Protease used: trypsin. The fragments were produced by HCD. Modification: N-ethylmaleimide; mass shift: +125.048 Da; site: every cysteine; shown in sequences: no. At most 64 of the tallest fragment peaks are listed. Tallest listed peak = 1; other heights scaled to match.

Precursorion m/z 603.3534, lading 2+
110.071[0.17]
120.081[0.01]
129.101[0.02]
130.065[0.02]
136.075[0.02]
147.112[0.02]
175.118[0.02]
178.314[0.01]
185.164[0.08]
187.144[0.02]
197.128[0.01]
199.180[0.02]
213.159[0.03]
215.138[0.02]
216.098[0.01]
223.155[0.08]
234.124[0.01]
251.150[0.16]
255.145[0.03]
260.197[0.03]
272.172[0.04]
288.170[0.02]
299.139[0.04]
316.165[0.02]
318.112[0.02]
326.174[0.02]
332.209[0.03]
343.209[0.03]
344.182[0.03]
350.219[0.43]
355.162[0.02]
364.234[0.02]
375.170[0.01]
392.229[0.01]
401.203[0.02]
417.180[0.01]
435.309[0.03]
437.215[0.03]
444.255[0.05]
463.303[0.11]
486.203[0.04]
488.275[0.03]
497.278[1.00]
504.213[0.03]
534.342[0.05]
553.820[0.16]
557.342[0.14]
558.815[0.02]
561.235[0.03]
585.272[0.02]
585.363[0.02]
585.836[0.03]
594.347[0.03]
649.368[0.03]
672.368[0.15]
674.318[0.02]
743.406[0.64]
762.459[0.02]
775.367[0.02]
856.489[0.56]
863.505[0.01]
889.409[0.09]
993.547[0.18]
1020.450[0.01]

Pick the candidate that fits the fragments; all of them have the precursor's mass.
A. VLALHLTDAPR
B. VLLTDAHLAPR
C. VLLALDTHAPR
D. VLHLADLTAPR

The answer is D. The number of matched b and y ions is 10 for A, 8 for B, 8 for C and 17 for D.

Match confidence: 99%
Fragment matches: y1 175.118 | y2 272.172 | y3 343.209 | y4 444.255 | y5 557.342 | y6 672.368 | y7 743.406 | y8 856.489 | y9 993.547 | y9(2+) 497.278 | y10(2+) 553.820 | b2 213.159 | b3 350.219 | b4 463.303 | b5 534.342 | b6 649.368 | b8 863.505 | y2-17 255.145 | y9-18(2+) 488.275 | b3-18 332.209 | a2 185.164 | a4 435.309 | precursor-18(2+) 594.347 | internal LT-28 187.144 | internal LT-18 197.128 | internal LT 215.138 | internal LH-28 223.155 | internal LH 251.150 | internal LHL 364.234 | internal ADLT 401.203 | internal HLAD 437.215 | imm. H 110.071